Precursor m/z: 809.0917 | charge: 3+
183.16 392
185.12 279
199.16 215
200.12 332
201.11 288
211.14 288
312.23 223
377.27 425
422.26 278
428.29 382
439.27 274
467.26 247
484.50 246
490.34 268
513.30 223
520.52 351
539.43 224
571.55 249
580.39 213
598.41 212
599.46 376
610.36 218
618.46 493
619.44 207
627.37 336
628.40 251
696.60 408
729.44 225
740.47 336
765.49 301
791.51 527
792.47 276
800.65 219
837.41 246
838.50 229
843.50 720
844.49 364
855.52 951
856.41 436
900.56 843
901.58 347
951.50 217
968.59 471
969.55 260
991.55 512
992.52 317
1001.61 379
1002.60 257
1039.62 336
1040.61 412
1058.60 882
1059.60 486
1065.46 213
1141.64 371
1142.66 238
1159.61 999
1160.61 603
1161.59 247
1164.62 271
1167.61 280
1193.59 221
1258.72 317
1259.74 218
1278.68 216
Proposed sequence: IAAEQNIDLAQVTGTGPQGAITEK (99%)
Monoisotopic mass: 2424.2496 Da | Mass error: +1.5 ppm | Share of listed intensity explained: 58% | Cleavages seen: 15 of 23 | Observed mass: 2424.253 Da | Order not fixed by the main ion series: I1-A2, A3-Q5, L9-A10, P17-Q18, G19-A20, T22-K24
Identified fragments: 377.27 y3, 490.34 y4, 618.46 y6, 843.50 y8, 422.26 y8 2+, 900.56 y9, 1001.61 y10, 1058.60 y11, 1159.61 y12, 580.39 y12 2+, 1258.72 y13, 185.12 b2, 513.30 b5, 627.37 b6, 740.47 b7, 855.52 b8, 1039.62 b10, 1167.61 b11, 571.55 y12-H2O 2+, 610.36 b6-NH3, 837.41 b8-H2O, 951.50 b9-NH3, 729.44 y15 2+ or y7-NH3, 968.59 b9 or b20 2+, 619.44 y6 M+1, 844.49 y8 M+1, 856.41 b8 M+1, 901.58 y9 M+1, 1002.60 y10 M+1, 1059.60 y11 M+1, 1160.61 y12 M+1, 1259.74 y13 M+1

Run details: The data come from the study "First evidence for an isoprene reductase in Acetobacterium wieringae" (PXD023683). Experimental condition: organism: enrichment culture (Acetobacterium wieringae and Comamonas sp.); material: cells; medium: H2/bicarbonate minimal medium; treatment: isoprene; time: 10 days. Digestion of the proteins employed trypsin. The mass spectrometer used was Orbitrap Fusion Lumos, with HCD as the fragmentation method. MS2 resolution: low (0.5 m/z tolerance).